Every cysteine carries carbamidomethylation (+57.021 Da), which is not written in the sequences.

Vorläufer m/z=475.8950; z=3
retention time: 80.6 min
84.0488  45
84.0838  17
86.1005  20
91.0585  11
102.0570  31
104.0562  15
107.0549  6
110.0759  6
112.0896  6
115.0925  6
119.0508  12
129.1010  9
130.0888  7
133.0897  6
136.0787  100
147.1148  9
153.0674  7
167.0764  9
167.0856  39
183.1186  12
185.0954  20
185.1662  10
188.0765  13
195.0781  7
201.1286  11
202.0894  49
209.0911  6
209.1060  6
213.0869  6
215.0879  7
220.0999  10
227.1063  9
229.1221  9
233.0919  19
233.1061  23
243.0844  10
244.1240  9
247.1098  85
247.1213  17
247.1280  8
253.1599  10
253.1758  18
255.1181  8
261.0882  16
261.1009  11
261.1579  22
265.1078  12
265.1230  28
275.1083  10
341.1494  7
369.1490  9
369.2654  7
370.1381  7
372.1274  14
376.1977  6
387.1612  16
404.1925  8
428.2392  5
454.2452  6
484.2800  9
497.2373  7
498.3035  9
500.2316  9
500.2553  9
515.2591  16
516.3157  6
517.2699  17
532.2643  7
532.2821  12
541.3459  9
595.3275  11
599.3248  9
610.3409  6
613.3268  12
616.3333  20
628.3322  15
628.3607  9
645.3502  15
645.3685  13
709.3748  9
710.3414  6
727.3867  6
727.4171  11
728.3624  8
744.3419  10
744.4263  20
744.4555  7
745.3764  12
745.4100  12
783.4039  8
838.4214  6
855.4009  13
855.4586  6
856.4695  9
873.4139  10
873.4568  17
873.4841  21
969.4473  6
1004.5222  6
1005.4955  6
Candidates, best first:
1. EYEMEVIRDNK: fairly high, 90%
Modifications: none
Chemical formula: C60H96N16O22S
Mass error: +1.8 ppm
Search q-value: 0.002
Source protein: Carbamoyl phosphate synthase large chain (carB, A0ABD7CDI0)
Location: 213-223
Observed mass: 1424.663 Da
Residues the ladder does not order: E1-E3, R8-D9
Matched peaks: 265.1230 a2 | 261.1579 y2 | 873.4841 y7 | 744.4263 y6 | 515.2591 y4-NH3 | 628.3322 y5-NH3 | 645.3685 y5 | 532.2821 y4 | 727.4171 y6-NH3 | 129.1010 y1-H2O | 147.1148 y1 | 130.0888 y1-NH3 | 1004.5222 y8 | 855.4586 y7-H2O | 428.2392 y7-H2O^2

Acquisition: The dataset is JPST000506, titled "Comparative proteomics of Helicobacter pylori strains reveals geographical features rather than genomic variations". Conditions of this sample: organism: Helicobacter pylori. Proteins were digested with trypsin.